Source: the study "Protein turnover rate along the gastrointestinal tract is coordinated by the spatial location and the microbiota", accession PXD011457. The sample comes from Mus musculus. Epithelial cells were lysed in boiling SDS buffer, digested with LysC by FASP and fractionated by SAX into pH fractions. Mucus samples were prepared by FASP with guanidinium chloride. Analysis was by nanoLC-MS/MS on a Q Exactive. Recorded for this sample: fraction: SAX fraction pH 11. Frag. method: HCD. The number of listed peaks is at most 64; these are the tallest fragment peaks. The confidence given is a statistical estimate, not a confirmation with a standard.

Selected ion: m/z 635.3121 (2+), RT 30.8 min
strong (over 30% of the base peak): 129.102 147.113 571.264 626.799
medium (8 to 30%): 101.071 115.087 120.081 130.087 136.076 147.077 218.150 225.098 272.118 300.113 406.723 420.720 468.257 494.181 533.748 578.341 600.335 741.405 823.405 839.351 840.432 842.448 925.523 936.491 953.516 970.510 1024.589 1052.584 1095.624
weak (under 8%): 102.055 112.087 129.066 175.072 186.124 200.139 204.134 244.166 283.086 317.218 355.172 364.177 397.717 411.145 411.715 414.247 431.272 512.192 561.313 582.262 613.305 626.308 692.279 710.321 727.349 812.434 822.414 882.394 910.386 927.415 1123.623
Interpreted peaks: 147.113 = y1 | 204.134 = y2 | 431.272 = y4 | 578.341 = y5 | 741.405 = y6 | 842.448 = y7 | 970.510 = y8 | 300.113 = b2 | 692.279 = b5 | 839.351 = b6 | 910.386 = b7 | 533.748 = b8++ | 129.102 = y1-H2O | 130.087 = y1-NH3 | 186.124 = y2-H2O | 414.247 = y4-NH3 | 561.313 = y5-NH3 | 283.086 = b2-NH3 | 411.145 = b3-NH3 | 512.192 = b4-NH3 | 272.118 = a2 | 882.394 = a7 | 626.308 = p-H2O++ | 626.799 = p-NH3++ | 101.071 = Imm-Q | 112.087 = Imm-R-NH3 | 120.081 = Imm-F | 136.076 = Imm-Y
Top candidate: C(+39.99)RQTYFARGK
Match confidence: 75%
Neutral mass: 1268.610 Da